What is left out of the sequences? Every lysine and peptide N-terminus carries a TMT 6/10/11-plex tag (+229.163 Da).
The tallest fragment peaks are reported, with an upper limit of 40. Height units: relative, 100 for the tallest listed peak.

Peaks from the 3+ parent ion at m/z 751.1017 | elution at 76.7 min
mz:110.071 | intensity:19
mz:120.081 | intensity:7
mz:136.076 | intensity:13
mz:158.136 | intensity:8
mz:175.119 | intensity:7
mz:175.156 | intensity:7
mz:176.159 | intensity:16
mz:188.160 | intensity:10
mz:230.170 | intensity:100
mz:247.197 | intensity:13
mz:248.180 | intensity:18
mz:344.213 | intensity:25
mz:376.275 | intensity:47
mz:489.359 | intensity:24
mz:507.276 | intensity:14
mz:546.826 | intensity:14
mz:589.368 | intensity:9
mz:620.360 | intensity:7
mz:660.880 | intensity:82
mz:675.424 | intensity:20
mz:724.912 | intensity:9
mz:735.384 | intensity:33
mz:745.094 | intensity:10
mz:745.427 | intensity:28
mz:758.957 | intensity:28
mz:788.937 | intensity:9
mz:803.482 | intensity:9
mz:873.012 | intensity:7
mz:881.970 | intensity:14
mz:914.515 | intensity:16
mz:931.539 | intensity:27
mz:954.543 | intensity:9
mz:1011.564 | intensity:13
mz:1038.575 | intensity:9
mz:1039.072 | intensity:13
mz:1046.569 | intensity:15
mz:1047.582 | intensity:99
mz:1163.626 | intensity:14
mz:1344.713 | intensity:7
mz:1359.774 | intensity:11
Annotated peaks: y1 at 376.275, y2 at 489.359, y4 at 675.424, y5 at 803.482, y6 at 931.539, y7 at 1046.569, y9^2+ at 758.957, y11^2+ at 873.012, y12^2+ at 954.543, b1 at 344.213, b2 at 507.276, b3 at 620.360, b4 at 735.384, b5^2+ at 546.826, b7^2+ at 660.880, b8^2+ at 724.912, b9^2+ at 788.937, b11^2+ at 881.970, y6-NH3 at 914.515, parent-H2O^3+ at 745.094, parent-NH3^3+ at 745.427, imm Y at 136.076, tag ion at 230.170
Top hit: NYIDKLDQQGELK
Probability: 99%
PTMs: only the fixed ones
Chemical formula: C92[13C]12H170N21[15N]3O30
Mass error: +0.2 ppm
Share of listed intensity explained: 67%
Backbone bonds with an ion: 11 of 12
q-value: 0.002
Species: Plasmodium falciparum
Observed mass: 2250.283 Da
Order not fixed by the main ion series: G10-E11

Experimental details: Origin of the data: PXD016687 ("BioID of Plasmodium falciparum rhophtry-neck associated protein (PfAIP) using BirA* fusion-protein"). Species sampled: Plasmodium falciparum. Conditions of this sample: material: schizont-infected erythrocytes; genotype: PfAIP-2xFKBP-GFP with mCherry-FRB-BirA* ligase; extract: streptavidin enrichment of biotinylated proteins; method: TMT labelling, nanoLC-MS/MS Q Exactive Plus, positive DDA; mixed samples: rapalog-treated and untreated. The protease here was trypsin.